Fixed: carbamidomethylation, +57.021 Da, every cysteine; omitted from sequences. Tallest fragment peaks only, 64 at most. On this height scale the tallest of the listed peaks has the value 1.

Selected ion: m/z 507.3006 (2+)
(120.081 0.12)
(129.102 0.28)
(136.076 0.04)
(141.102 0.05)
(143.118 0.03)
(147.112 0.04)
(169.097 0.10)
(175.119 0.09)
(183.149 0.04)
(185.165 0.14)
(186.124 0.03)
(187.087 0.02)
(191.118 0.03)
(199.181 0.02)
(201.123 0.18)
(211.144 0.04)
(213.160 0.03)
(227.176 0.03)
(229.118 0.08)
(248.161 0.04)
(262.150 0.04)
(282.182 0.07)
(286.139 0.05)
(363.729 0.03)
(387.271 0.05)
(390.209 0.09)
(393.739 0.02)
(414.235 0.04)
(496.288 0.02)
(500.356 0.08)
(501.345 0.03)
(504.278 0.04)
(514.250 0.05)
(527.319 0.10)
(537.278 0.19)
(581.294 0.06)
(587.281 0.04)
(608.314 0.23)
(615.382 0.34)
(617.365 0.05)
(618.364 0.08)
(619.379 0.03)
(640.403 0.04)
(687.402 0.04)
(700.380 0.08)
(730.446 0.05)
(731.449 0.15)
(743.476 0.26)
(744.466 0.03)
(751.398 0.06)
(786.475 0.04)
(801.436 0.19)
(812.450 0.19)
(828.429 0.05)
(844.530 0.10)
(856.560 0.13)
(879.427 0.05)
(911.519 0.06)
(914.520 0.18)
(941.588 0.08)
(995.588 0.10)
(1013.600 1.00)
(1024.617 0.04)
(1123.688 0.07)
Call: [Formyl]-EIKDILVR
Certainty: probable, 85%
Other candidates: none of these - outside chance, 15%
Molecular formula: C45H80N12O14
Precursor error: -5.0 ppm
Share of listed intensity explained: 33%
Bonds covered: 6 of 7
Observed mass: 1012.587 Da
Residues the ladder does not order: L6-V7
Fragment ions:
(120.081 0.12) <unknown>
(129.102 0.28) <unknown>
(136.076 0.04) <unknown>
(141.102 0.05) <unknown>
(143.118 0.03) <unknown>
(147.112 0.04) <unknown>
(169.097 0.10) <unknown>
(175.119 0.09) <y(1)+>
(183.149 0.04) <unknown>
(185.165 0.14) <unknown>
(186.124 0.03) <unknown>
(187.087 0.02) <unknown>
(191.118 0.03) <unknown>
(199.181 0.02) <unknown>
(201.123 0.18) <unknown>
(211.144 0.04) <unknown>
(213.160 0.03) <unknown>
(227.176 0.03) <unknown>
(229.118 0.08) <unknown>
(248.161 0.04) <unknown>
(262.150 0.04) <unknown>
(282.182 0.07) <unknown>
(286.139 0.05) <unknown>
(363.729 0.03) <y(6)-NH3++>
(387.271 0.05) <y(3)+>
(390.209 0.09) <unknown>
(393.739 0.02) <unknown>
(414.235 0.04) <unknown>
(496.288 0.02) <unknown>
(500.356 0.08) <y(4)+>
(501.345 0.03) <unknown>
(504.278 0.04) <unknown>
(514.250 0.05) <b(4)+>
(527.319 0.10) <unknown>
(537.278 0.19) <unknown>
(581.294 0.06) <unknown>
(587.281 0.04) <unknown>
(608.314 0.23) <unknown>
(615.382 0.34) <y(5)+>
(617.365 0.05) <unknown>
(618.364 0.08) <unknown>
(619.379 0.03) <unknown>
(640.403 0.04) <unknown>
(687.402 0.04) <unknown>
(700.380 0.08) <unknown>
(730.446 0.05) <unknown>
(731.449 0.15) <unknown>
(743.476 0.26) <y(6)+>
(744.466 0.03) <unknown>
(751.398 0.06) <unknown>
(786.475 0.04) <unknown>
(801.436 0.19) <unknown>
(812.450 0.19) <unknown>
(828.429 0.05) <unknown>
(844.530 0.10) <unknown>
(856.560 0.13) <y(7)+>
(879.427 0.05) <unknown>
(911.519 0.06) <unknown>
(914.520 0.18) <unknown>
(941.588 0.08) <unknown>
(995.588 0.10) <unknown>
(1013.600 1.00) <parent+>
(1024.617 0.04) <unknown>
(1123.688 0.07) <unknown>

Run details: The sample comes from Arabidopsis thaliana. Sample conditions: strain: Col-0; material: root; treatment: biotin 150 µM, 1 h; extract: streptavidin pull-down of biotinylated proteins. Protease: trypsin. Spectra from Q Exactive HF. Processing: isotope clusters collapsed and converted to charge 1; other peaks left as measured.